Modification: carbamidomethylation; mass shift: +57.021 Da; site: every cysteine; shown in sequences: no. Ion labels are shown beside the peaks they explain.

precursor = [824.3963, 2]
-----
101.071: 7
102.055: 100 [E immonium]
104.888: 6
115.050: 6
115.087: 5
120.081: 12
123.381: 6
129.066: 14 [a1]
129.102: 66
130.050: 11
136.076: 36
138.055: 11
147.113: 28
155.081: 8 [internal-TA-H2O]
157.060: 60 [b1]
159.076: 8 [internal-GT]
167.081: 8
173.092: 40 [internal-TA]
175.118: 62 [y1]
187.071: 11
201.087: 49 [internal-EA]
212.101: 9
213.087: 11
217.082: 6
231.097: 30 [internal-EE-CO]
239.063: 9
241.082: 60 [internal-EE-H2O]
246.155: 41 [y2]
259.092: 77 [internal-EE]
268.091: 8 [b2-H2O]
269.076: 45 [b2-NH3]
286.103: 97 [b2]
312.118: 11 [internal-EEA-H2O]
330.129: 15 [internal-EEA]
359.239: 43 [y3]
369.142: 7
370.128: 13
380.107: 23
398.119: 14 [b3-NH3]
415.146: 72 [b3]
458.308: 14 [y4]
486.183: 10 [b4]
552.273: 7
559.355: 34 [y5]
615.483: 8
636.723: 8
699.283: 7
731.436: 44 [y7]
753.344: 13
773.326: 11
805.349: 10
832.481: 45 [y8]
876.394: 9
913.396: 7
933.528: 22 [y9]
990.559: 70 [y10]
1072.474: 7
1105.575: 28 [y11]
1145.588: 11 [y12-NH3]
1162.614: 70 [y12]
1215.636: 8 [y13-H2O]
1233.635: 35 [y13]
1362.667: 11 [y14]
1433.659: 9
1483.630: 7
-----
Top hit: (ac)-NEEAGDGTTTATVLAR [firm]
Mods: acetylation on the N-terminus | Formula: C66H110N20O29 | Cleavages seen: 14 of 15 | Protein match: 60 kDa heat shock protein, mitochondrial (HSPD1, P10809) | Organism: Homo sapiens | Neutral mass: 1646.778 Da

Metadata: The analysed material came from Homo sapiens. Experimental condition: run type: fraction series; material: post-mortem brain tissue; clinical group: dementia; fraction: ERLIC fraction 18. Fragmentation type: HCD.